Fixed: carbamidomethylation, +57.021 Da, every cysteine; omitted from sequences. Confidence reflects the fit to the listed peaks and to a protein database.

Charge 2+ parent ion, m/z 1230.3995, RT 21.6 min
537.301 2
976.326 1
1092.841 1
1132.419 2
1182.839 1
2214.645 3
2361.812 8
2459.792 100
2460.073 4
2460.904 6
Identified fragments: precursor (2459.792)
Top candidate: (pyro)-QIDS(ph)SEEDDDEEDY(ph)DNDKR
Estimated probability: 0.25
Other contenders: (pyro)-QIDSS(ph)EEDDDEEDY(ph)DNDKR [0.20]; (pyro)-QIDS(ph)S(ph)EEDDDEEDYDNDKR [0.15]
Measured neutral mass: 2458.784 Da

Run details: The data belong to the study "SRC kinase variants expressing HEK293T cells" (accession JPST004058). Derived from Homo sapiens. Sample conditions: strain: HEK293T; material: cell lysate; extract: TiO2 phosphopeptide enrichment. The peptides come from proteins digested with trypsin.